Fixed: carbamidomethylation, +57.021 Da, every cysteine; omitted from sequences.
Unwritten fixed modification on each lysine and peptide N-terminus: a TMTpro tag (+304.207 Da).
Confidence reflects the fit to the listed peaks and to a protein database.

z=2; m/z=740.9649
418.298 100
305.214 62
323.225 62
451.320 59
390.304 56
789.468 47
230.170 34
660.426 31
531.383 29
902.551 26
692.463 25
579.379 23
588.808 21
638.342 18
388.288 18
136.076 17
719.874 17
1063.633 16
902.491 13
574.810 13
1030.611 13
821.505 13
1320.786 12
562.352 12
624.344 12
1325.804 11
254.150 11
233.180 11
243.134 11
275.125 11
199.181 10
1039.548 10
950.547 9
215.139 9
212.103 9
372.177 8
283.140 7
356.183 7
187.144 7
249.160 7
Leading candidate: ILEELQK
How sure: 55%
Runners-up: LLEELQK (prob. 15%); IIEEIQK (prob. 15%); LIEEIQK (prob. 15%)
Annotation (first sequence): internal LE-28 = 215.14, internal LE = 243.13, intact tag = 305.21, internal LEE = 372.18, a1 = 390.30, b1 = 418.30, y1 = 451.32, b2 = 531.38, y2-17 = 562.35, y2 = 579.38, b3 = 660.43, y3 = 692.46, b4 = 789.47, y4 = 821.51, b5 = 902.55, y5 = 950.55, b6 = 1030.61, y6 = 1063.63

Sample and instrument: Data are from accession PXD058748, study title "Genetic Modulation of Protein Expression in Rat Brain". The material is from Rattus norvegicus. The sample was digested using trypsin. Instrument = Orbitrap Fusion; fragmentation = HCD.